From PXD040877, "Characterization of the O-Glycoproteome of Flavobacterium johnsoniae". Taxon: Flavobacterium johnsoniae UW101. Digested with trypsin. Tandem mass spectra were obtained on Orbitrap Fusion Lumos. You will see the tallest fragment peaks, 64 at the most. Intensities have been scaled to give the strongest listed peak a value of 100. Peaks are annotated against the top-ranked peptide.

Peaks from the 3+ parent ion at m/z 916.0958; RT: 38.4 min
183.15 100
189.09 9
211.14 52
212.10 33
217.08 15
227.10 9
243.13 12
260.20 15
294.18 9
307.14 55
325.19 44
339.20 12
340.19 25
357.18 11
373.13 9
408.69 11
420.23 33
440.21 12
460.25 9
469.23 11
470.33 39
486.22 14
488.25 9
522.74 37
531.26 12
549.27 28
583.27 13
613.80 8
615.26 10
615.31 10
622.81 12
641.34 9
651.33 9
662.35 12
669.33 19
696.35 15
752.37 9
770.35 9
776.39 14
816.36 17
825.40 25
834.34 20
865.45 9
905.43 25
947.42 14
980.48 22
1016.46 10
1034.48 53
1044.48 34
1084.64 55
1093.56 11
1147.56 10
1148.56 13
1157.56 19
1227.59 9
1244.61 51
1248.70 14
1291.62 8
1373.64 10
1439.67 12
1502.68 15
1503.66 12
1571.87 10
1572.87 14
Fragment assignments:
307.14,y2
420.23,y3
549.27,y4
662.35,y5
776.39,y6
905.43,y7
1034.48,y8
1147.56,y9
211.14,b2
669.33,b6
816.36,b7
408.69,b7++
1044.48,b9
522.74,b9++
1157.56,b10
1373.64,b12
1502.68,b13
531.26,y4-H2O
1016.46,y8-H2O
1227.59,y10-NH3
651.33,b6-H2O
752.37,b7-CH4SO
865.45,b8-CH4SO
980.48,b9-CH4SO
1093.56,b10-CH4SO
613.80,b11-H2O++
183.15,a2
641.34,a6
189.09,internal-SE-CO
217.08,internal-SE
227.10,internal-EP
243.13,internal-IE
340.19,internal-EPI
357.18,internal-ENI
373.13,internal-EEN
469.23,internal-EEPI
486.22,internal-IEEN
583.27,internal-PIEEN
696.35,internal-PIEENI
1148.56,y9 isotope
Sequence: PLFSSHM[Oxidation]IDLSEEPIEENIEIC[Carbamidomethyl]K - confident
Elemental formula: C119H188N28O42S2; Calculated mass: 2745.2877 Da; Matched intensity: 64%; Bond coverage: 15 of 22; From protein: Fructose-bisphosphate aldolase (Fjoh_1463, A5FJW7); Position in protein: 133-155; Taxon: Flavobacterium johnsoniae; Precursor neutral mass: 2745.266 Da